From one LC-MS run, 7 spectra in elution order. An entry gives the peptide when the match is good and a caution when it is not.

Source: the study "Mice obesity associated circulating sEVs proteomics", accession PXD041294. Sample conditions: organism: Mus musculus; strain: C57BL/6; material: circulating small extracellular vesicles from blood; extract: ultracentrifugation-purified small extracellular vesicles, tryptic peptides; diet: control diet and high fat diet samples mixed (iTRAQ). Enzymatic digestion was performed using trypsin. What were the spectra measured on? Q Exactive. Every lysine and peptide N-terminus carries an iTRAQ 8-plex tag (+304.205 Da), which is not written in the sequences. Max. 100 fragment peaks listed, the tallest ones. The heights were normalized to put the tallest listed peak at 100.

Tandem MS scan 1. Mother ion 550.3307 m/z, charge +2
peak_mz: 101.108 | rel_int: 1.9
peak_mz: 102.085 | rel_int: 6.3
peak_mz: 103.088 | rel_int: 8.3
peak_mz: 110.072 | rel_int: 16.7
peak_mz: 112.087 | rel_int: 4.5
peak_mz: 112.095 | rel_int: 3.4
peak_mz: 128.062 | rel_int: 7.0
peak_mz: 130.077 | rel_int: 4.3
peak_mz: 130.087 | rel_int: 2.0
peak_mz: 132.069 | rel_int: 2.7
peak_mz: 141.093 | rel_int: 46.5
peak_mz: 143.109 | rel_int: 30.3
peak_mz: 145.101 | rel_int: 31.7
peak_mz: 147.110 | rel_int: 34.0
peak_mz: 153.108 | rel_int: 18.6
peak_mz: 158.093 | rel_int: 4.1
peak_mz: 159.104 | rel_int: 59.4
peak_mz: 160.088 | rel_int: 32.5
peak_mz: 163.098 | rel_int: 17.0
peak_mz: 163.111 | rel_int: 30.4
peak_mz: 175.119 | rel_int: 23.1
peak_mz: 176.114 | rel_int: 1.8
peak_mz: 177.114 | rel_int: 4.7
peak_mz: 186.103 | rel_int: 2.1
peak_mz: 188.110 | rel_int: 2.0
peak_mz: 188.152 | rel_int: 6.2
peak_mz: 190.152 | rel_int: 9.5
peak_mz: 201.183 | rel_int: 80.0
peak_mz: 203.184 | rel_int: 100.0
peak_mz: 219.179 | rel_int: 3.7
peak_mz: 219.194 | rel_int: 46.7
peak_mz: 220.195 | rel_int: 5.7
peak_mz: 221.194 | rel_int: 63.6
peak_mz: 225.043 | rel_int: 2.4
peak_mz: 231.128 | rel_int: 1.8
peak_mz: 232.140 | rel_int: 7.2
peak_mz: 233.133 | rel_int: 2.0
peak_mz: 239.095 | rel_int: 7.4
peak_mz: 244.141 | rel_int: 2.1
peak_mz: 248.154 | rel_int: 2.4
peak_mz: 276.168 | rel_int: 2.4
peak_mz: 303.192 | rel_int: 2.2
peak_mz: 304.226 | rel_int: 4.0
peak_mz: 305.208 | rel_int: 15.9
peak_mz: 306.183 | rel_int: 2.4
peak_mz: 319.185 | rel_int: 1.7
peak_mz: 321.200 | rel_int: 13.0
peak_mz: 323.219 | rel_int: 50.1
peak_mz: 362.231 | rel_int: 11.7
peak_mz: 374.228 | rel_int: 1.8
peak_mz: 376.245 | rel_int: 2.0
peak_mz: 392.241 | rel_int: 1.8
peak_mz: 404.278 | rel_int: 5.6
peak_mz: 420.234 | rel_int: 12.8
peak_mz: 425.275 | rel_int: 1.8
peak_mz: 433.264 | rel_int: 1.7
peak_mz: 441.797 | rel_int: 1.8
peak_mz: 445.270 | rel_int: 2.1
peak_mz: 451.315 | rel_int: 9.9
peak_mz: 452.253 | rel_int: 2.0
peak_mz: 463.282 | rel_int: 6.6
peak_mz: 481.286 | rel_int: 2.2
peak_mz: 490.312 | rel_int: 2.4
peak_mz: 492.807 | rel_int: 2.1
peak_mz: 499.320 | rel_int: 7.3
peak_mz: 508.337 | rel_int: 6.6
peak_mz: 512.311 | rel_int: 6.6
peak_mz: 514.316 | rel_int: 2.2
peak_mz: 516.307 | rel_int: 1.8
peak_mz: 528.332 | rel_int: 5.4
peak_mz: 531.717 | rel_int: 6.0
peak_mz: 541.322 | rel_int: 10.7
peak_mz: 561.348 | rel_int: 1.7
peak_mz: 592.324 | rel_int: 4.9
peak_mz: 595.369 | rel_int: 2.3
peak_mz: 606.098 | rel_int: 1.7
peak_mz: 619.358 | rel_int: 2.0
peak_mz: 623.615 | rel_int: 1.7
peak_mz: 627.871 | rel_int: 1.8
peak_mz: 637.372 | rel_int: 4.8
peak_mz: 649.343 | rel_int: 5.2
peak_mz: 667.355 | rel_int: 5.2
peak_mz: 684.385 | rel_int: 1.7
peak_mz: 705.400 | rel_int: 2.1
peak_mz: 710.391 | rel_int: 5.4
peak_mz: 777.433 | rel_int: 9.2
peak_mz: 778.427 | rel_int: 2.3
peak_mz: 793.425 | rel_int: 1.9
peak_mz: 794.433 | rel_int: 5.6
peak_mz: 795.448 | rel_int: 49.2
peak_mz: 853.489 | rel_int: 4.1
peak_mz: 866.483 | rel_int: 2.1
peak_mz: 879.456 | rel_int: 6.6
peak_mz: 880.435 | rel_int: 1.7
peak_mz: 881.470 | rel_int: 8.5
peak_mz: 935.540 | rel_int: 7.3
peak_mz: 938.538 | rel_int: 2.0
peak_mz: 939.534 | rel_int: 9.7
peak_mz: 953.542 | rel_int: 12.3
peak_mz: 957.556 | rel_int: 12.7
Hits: unknown

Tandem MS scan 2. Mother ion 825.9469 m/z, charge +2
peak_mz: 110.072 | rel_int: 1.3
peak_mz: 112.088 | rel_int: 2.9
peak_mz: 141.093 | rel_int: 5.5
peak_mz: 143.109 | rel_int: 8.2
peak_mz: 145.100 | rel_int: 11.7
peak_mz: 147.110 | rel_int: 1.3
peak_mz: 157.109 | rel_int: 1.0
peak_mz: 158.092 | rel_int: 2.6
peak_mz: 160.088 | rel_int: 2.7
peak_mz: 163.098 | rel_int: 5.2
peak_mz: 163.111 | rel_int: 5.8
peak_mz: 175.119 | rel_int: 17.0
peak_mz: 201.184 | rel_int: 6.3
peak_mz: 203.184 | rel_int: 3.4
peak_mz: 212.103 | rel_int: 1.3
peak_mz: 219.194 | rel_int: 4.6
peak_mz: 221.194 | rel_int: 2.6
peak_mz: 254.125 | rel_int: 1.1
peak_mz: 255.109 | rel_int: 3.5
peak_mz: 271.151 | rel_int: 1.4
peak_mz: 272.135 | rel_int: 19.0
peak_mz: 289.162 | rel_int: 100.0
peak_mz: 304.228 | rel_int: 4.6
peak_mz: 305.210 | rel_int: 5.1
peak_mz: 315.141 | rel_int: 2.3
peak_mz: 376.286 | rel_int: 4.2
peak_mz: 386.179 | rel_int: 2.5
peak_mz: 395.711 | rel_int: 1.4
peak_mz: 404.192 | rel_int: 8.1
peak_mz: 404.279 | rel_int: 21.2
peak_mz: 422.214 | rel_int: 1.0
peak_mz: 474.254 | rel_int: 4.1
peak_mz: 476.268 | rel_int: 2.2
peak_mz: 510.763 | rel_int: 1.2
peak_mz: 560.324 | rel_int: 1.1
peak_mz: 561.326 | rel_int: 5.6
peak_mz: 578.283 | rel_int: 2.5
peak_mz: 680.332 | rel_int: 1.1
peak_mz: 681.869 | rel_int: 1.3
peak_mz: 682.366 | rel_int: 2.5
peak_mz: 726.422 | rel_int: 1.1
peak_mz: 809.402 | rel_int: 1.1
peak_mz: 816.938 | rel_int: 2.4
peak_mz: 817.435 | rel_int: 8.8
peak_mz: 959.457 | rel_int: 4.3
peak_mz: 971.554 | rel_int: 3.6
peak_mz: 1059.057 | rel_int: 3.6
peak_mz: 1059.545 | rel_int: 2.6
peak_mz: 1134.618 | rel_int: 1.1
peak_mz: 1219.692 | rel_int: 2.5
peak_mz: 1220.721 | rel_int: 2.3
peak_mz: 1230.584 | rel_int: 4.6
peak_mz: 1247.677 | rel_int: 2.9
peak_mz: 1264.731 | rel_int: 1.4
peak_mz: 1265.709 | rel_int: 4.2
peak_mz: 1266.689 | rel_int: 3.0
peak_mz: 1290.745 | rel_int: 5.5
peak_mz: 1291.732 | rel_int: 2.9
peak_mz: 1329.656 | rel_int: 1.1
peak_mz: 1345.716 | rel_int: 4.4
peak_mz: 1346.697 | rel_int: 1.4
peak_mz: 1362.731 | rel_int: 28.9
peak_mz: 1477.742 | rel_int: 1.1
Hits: no reliable match

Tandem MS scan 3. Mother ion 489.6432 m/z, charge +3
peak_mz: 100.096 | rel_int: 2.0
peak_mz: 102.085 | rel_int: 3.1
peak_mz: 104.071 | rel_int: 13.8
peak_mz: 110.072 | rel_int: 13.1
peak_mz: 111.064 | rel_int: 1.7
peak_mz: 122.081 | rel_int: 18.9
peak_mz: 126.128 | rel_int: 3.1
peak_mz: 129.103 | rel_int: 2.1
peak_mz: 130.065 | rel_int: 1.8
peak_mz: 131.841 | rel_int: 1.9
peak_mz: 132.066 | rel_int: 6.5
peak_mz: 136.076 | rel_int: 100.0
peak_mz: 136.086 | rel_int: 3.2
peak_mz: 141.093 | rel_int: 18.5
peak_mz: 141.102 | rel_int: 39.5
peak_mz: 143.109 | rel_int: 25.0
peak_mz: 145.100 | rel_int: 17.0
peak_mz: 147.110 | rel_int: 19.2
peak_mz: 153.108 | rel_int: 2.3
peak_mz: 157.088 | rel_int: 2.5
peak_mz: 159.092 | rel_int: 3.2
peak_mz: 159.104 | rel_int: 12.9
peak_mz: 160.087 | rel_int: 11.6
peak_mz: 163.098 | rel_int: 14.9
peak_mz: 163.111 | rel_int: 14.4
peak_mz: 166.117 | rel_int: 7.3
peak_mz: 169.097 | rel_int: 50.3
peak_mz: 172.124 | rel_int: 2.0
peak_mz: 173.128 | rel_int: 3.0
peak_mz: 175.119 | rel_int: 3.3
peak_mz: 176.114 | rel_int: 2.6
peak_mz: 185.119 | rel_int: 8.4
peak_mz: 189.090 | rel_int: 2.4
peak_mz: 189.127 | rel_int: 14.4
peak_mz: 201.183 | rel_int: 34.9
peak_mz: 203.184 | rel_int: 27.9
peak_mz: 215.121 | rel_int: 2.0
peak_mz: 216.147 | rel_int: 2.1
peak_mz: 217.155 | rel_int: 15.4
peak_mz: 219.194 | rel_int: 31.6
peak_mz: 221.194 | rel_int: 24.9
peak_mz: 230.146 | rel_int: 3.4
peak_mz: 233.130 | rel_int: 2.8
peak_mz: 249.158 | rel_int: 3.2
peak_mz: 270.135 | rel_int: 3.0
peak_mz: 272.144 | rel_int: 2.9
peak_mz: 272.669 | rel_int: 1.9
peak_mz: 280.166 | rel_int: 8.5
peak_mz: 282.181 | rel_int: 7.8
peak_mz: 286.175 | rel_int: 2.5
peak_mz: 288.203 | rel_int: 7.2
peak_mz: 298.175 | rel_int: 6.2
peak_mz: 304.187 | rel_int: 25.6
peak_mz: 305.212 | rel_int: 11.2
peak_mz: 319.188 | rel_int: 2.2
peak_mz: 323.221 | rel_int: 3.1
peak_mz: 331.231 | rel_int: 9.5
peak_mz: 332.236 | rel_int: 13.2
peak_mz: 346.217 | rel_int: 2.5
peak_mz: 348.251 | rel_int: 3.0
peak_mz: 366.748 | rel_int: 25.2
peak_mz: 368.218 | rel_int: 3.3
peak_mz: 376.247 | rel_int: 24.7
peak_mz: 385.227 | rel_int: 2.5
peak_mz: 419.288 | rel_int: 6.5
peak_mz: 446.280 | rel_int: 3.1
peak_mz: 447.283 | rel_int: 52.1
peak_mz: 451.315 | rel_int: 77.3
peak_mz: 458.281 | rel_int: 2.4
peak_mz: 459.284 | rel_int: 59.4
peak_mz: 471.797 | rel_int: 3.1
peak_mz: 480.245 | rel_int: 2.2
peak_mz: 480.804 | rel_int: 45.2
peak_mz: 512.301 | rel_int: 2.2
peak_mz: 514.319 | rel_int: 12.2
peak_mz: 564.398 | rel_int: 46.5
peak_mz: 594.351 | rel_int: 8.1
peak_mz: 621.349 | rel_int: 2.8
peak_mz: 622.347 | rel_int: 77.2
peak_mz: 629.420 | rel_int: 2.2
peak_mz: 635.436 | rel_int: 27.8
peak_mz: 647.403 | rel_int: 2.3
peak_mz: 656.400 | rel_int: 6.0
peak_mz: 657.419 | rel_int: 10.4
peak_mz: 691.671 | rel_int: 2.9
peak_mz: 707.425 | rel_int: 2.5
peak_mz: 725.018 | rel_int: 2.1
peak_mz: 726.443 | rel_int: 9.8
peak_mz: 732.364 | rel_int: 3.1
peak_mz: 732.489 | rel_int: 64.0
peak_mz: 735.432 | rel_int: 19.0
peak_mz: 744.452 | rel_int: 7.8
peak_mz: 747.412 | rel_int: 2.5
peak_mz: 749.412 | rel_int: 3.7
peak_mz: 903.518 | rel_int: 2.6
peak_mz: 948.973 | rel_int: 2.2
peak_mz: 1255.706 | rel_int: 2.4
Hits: none found

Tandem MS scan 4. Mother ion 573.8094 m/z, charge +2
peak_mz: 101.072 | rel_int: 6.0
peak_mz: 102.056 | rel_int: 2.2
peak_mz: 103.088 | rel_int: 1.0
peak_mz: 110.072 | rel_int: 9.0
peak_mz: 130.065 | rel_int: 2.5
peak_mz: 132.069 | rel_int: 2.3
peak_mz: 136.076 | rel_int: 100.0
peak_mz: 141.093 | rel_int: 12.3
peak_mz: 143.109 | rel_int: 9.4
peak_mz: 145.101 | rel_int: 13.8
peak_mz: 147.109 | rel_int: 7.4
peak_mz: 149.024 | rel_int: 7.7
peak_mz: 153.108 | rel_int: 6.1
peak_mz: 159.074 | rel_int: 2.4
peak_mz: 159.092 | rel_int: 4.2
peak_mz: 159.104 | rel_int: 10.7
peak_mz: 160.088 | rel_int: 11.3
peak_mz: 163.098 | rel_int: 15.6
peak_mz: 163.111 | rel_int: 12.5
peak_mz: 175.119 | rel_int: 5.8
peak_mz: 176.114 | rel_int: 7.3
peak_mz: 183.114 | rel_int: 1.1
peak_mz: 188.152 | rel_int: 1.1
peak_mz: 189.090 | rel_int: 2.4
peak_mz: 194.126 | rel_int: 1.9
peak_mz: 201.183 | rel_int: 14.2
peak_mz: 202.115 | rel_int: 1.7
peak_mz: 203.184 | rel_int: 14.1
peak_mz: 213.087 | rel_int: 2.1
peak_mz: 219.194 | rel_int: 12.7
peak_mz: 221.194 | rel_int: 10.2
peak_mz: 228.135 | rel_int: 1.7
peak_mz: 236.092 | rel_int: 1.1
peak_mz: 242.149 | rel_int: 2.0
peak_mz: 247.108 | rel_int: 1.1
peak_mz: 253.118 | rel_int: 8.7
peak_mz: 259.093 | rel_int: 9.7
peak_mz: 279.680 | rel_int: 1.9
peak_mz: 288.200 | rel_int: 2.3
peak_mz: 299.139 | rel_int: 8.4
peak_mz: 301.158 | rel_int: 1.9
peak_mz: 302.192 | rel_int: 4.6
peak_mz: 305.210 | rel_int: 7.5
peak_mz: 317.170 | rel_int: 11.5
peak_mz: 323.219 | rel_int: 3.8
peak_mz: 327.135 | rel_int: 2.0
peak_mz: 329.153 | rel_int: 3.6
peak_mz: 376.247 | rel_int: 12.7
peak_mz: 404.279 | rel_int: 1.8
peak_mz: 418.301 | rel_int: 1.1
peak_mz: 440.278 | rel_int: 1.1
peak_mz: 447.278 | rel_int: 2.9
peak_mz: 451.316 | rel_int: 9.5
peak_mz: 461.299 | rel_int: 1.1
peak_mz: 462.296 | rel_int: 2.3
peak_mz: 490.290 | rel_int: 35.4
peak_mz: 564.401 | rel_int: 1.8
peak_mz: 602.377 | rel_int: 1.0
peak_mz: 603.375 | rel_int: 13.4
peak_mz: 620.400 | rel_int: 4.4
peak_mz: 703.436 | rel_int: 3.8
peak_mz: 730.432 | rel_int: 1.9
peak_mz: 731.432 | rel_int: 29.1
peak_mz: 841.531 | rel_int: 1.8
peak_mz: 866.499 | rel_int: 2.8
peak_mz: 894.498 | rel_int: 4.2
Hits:
1) ANLQYYA (0.55)
Assignments: imm Q 101.07; imm Y 136.08; y2 253.12; intact tag 305.21; b1 376.25; a2 462.30; b2 490.29; b3 603.38; a4 703.44; b4 731.43; a5 866.50; b5 894.50

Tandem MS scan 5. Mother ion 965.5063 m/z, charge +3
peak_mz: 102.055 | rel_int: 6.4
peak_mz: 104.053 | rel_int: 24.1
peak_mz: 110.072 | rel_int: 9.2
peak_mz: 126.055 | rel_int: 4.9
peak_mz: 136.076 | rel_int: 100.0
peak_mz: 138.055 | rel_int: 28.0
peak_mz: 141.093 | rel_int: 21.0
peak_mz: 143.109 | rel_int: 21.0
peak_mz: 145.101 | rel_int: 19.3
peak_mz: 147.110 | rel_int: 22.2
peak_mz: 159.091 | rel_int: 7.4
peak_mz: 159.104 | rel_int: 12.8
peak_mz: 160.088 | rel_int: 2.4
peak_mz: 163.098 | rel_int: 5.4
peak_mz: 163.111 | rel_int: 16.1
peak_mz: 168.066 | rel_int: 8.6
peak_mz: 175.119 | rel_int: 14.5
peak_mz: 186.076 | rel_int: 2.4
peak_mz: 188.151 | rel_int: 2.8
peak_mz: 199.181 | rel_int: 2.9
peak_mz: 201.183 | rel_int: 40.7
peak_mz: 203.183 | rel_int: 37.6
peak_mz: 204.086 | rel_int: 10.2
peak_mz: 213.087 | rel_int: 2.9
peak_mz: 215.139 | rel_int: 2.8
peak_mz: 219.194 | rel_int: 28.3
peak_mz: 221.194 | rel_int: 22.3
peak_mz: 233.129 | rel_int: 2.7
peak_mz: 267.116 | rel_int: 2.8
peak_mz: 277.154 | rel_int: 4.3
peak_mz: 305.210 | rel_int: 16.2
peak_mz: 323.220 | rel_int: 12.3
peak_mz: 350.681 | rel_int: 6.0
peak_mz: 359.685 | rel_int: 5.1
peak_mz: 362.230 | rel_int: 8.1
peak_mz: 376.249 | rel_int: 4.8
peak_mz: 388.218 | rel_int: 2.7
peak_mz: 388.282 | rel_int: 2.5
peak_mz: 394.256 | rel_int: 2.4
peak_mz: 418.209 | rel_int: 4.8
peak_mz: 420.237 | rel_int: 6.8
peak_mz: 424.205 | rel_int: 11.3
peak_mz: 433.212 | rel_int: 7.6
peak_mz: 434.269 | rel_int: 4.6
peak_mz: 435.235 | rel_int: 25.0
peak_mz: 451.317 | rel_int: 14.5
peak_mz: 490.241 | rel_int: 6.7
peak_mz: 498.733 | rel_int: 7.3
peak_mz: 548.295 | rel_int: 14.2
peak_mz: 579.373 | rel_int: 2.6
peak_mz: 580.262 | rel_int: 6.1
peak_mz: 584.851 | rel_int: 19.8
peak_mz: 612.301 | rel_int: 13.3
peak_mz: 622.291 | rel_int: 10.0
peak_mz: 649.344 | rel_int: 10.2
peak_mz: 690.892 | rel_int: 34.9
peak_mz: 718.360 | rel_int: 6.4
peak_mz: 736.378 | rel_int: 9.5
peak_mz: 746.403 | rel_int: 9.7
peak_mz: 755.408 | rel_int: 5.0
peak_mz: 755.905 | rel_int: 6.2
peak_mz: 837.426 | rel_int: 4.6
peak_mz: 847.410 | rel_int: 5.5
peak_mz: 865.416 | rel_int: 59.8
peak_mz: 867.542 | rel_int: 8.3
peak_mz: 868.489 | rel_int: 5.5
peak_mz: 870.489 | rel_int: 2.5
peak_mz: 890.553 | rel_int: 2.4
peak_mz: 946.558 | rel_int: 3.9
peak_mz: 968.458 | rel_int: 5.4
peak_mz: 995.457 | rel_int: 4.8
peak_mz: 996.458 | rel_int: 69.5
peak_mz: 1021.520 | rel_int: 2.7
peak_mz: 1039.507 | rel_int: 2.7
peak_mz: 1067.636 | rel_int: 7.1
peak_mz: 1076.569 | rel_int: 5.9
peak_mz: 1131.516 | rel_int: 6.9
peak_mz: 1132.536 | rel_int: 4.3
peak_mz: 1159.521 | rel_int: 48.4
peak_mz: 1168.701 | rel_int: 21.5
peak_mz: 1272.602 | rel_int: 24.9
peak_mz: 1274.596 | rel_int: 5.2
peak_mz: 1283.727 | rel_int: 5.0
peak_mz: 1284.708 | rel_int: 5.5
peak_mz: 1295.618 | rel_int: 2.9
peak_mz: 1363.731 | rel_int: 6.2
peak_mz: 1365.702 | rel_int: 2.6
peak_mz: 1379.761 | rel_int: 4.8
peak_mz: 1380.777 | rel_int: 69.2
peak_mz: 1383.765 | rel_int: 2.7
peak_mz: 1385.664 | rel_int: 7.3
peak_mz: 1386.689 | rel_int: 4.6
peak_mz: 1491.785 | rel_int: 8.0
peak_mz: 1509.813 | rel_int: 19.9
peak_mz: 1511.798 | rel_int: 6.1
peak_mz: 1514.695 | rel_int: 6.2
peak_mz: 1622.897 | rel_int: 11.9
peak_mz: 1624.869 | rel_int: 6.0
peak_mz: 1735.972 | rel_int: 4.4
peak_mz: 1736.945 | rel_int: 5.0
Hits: no reliable match

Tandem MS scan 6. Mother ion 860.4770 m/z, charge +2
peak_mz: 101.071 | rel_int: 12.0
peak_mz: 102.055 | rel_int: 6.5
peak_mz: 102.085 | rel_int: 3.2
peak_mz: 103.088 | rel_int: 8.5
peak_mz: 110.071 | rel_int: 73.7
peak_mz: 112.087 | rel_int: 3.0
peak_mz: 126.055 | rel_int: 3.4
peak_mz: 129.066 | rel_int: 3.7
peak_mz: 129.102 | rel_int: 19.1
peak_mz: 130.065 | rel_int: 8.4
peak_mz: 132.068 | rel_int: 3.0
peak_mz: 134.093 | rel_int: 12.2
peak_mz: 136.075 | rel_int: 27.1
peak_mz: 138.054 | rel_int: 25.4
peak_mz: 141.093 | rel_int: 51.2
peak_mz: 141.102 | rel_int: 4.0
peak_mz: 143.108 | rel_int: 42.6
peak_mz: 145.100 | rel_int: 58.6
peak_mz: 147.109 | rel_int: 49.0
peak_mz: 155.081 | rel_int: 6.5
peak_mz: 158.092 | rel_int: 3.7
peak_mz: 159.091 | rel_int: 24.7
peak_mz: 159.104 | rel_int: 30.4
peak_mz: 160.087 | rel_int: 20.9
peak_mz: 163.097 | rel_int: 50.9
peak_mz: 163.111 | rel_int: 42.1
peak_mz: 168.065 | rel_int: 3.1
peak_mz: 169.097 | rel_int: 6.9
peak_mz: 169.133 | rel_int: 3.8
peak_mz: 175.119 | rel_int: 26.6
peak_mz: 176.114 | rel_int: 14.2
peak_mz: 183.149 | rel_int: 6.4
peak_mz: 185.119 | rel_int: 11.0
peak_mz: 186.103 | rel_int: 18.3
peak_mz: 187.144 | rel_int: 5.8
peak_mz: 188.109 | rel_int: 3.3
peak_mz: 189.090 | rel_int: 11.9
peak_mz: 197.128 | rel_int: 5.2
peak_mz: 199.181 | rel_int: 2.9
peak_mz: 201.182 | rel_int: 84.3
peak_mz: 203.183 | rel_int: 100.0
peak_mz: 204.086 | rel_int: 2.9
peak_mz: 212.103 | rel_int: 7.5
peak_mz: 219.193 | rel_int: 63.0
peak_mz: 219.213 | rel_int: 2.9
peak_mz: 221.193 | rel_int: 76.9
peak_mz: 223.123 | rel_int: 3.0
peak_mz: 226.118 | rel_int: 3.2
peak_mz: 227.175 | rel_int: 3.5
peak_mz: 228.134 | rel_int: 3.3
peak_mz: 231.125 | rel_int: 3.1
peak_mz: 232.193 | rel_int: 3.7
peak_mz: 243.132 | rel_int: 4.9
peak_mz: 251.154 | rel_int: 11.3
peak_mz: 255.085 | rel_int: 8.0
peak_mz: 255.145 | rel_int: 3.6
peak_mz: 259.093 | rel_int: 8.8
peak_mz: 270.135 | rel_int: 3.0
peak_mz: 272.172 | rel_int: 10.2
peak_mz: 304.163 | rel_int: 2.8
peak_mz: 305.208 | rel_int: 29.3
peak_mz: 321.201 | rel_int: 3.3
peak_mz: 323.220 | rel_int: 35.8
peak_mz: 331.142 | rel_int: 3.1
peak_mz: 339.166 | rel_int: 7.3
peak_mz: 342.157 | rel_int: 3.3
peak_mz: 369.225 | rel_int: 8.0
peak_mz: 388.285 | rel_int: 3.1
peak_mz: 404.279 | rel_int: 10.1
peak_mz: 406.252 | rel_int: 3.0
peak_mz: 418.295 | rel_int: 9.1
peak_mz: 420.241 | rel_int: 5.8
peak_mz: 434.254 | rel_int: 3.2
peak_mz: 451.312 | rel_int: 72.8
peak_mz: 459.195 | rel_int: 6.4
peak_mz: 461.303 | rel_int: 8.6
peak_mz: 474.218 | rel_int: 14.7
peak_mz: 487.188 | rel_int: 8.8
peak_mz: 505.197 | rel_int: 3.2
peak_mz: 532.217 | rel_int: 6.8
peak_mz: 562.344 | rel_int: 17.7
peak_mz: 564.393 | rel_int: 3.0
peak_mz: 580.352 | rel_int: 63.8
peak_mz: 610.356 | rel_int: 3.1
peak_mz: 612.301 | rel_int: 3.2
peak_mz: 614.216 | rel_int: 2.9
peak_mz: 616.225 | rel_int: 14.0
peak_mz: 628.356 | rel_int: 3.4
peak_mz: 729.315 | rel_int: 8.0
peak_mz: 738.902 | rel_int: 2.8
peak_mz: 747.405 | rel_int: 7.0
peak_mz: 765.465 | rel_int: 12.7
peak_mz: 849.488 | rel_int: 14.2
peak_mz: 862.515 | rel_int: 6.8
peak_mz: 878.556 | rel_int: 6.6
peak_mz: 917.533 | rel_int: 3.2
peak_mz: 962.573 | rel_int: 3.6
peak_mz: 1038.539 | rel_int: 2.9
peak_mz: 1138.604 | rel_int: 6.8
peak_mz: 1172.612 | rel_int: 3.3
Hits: none found

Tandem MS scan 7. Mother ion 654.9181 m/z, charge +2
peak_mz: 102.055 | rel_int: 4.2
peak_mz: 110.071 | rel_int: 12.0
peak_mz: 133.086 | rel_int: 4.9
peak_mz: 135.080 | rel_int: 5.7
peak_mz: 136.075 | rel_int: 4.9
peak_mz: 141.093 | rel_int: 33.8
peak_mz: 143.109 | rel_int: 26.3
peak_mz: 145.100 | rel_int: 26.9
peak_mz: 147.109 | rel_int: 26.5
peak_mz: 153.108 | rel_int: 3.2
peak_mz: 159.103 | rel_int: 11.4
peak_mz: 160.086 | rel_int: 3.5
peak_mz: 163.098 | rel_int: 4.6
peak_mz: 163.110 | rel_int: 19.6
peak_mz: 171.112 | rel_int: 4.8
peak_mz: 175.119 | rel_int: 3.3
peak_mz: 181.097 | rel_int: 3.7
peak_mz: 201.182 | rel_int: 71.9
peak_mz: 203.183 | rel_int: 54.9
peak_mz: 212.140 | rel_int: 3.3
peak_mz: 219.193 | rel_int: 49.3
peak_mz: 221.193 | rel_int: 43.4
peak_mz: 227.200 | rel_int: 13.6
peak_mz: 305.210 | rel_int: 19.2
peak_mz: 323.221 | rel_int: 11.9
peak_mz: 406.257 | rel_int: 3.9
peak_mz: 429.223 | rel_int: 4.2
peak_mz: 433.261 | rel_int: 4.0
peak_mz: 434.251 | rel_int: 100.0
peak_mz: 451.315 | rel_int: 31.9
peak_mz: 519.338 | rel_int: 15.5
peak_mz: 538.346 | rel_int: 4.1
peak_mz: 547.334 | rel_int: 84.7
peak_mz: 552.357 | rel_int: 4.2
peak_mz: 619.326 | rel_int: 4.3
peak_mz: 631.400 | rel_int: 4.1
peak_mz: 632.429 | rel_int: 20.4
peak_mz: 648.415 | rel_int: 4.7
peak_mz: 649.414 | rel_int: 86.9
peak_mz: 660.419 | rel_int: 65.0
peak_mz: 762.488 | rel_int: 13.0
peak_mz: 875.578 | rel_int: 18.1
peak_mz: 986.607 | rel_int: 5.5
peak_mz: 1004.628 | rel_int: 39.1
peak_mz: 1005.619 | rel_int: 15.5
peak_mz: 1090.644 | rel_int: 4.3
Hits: unassigned